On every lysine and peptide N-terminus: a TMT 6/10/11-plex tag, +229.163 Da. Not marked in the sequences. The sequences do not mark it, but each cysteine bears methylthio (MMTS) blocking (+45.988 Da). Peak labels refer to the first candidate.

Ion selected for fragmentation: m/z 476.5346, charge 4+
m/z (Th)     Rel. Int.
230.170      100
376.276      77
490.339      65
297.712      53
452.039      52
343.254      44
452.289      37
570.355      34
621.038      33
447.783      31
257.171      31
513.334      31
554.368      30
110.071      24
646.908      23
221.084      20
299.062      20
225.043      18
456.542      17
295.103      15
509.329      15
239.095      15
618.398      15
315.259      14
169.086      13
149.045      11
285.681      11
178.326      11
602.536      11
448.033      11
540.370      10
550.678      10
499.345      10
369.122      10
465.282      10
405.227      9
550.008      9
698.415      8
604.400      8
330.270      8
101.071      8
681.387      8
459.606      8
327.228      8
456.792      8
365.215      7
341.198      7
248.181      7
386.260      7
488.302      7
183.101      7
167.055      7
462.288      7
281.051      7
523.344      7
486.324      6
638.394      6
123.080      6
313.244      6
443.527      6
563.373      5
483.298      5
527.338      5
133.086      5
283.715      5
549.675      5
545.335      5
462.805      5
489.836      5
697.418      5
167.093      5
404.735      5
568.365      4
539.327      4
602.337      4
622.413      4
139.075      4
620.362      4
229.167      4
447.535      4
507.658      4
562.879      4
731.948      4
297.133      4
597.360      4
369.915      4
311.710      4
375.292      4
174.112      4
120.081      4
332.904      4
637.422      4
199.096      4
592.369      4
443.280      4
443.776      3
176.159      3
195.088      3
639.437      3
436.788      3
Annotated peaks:
* 376.276 = y1 +K
* 513.334 = y2 +H
* 257.171 = y2^2+
* 570.355 = y3 +G
* 285.681 = y3^2+
* 698.415 = y4 +Q
* 592.369 = y6^2+ +KQ
* 343.254 = b1 +L
* 539.327 = b5^2+
* 681.387 = y4-17
* 341.198 = y4-17^2+
* 405.227 = y5-17^2+
* 731.948 = y9-98^2+
* 509.329 = b3-98
* 622.413 = b4-98
* 490.339 = b5-98^2+
* 554.368 = b6-98^2+
* 618.398 = b7-98^2+
* 646.908 = b8-98^2+
* 315.259 = a1
* 452.039 = precursor-98^4+
* 167.093 = int GH-28
* 195.088 = int GH
* 486.324 = int KQ
* 101.071 = imm(Q)
* 110.071 = imm(H)
* 230.170 = cleaved tag
* 452.289 = precursor-98^4+ isotope
Plausible peptides:
  LPS(+79.97)LKQQGHK, probability 99%
Modifications: phosphorylation on S3
Formula: C74[13C]12H147N19[15N]3O23P
Matched intensity: 53%
Bond coverage: 7 of 9
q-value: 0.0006
Protein: Dual E2 ubiquitin-conjugating enzyme/E3 ubiquitin-protein ligase BIRC6 (Birc6, O88738)

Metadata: Sample from Mus musculus. The sample: strain: C57BL/6J; material: quadriceps muscle; extract: TiO2 phosphopeptide enrichment (acetyl-lysine flow-through); sex: male; mixed groups: young, aged, aged + Corylin, pooled reference. Digested with trypsin. MS instrument: Orbitrap Fusion Lumos.